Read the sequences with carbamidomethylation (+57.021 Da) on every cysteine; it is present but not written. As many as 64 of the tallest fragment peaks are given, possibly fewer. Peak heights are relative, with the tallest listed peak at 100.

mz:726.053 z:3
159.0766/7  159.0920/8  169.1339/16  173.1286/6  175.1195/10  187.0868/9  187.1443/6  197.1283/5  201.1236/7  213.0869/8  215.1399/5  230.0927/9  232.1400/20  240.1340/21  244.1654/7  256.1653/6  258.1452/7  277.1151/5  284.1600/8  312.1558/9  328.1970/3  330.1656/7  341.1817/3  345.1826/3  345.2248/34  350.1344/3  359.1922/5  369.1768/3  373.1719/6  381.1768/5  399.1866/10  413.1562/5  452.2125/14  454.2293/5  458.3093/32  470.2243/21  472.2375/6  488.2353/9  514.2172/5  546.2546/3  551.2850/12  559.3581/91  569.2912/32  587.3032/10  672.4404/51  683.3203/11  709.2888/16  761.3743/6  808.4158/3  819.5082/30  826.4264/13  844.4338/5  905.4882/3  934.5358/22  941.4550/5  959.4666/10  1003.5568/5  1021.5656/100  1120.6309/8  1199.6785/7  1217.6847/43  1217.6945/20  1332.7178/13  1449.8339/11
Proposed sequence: GTVTEVGTVDPVSDFLTIIGR (confidence 0.99)
Calculated mass: 2175.1423 Da
Matched intensity: 81%
Bond coverage: 17 of 20
Protein: Ku domain-containing protein (NEMVEDRAFT_v1g245417, A7SI21)
Location: 391-411
Precursor neutral mass: 2175.137 Da
Peaks accounted for: y1 +R = 175.1195; y2 +G = 232.1400; y3 +I = 345.2248; y4 +I = 458.3093; y5 +T = 559.3581; y6 +L = 672.4404; y7 +F = 819.5082; y8 +D = 934.5358; y9 +S = 1021.5656; y10 +V = 1120.6309; y11 +P = 1217.6847; y12 +D = 1332.7178; b2 +GT = 159.0766; b3 +V = 258.1452; b4 +T = 359.1922; b5 +E = 488.2353; b6 +V = 587.3032; b9 +GTV = 844.4338; b10 +D = 959.4666; y3-NH3 = 328.1970; y9-H2O = 1003.5568; y11-H2O = 1199.6785; b3-H2O = 240.1340; b4-H2O = 341.1817; b5-H2O = 470.2243; b6-H2O = 569.2912; b9-H2O = 826.4264; b10-H2O = 941.4550; int. PV-CO = 169.1339; int. TV-CO = 173.1286; int. LT-CO = 187.1443; int. PV = 197.1283; int. TV = 201.1236; int. DP = 213.0869; int. LT = 215.1399; int. PVS = 284.1600; int. VDP = 312.1558; int. VTE = 330.1656; int. SDF = 350.1344; int. GTVD = 373.1719; int. DPVS = 399.1866; int. PVSDF = 546.2546

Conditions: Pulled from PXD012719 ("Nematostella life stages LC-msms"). The origin of the sample is Nematostella vectensis. The digest was prepared with trypsin. The mass spectrometer was Q Exactive. Fragments with a clear isotope pattern were recalculated as singly charged ions.